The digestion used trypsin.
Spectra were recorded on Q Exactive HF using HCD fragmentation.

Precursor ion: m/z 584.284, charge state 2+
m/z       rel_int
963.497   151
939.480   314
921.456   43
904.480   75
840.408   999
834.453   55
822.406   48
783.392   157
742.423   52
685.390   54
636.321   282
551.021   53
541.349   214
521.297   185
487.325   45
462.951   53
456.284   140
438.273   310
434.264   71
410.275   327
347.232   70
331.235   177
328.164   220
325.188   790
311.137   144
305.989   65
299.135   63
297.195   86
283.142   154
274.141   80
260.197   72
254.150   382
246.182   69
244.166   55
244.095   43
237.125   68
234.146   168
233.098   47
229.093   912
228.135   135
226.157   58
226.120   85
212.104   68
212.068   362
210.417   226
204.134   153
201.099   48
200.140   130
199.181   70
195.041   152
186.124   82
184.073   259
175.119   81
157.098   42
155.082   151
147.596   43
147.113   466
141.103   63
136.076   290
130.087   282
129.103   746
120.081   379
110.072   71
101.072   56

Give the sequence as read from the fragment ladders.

The neutral mass calculated from the precursor m/z 584.284 and charge 2+ is 1166.553 Da.

y series from the C-terminal end, starting value H2O + H+ (19.018):
y1 147.113: +128.095 = K
y2 234.146: +87.033 = S
y3 347.232: +113.086 = L/I
y4 434.264: +87.032 = S
y5 521.297: +87.033 = S
y6 636.321: +115.024 = D
y7 783.392: +147.071 = F
y8 840.408: +57.016 = G
y9 939.480: +99.072 = V
Delta mass, final y ion to intact peptide (MH+): 228.08 = a gap (could be M + P, or N + N, in either order)

b series, N-terminal residue first, counted from a proton (1.007):
b2 229.093: +228.086 = a gap (could be M + P, or N + N, in either order)
b3 328.164: +99.071 = V

Putting the steps together: <228.086>VGFDSSLSK. This is not a full sequence. Leu and Ile weigh the same, so both are written L.

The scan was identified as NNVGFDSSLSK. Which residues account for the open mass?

228.086 Da is NN, whose residues add up to 228.086.
Its calculated mass is 1166.557 Da, and the precursor gives 1166.553.

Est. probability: 0.99
Annotation: immonium F (120.08), y1-H2O (129.10), y1-NH3 (130.09), y1 (147.11), VG internal (157.10), a2 (201.10), b2-NH3 (212.07), b2 (229.09), y2 (234.15), b3-NH3 (311.14), b3 (328.16), y3 (347.23), y4 (434.26), y5 (521.30), y6 (636.32), y7 (783.39), y8-H2O (822.41), y8 (840.41), y9-H2O (921.46), y9 (939.48)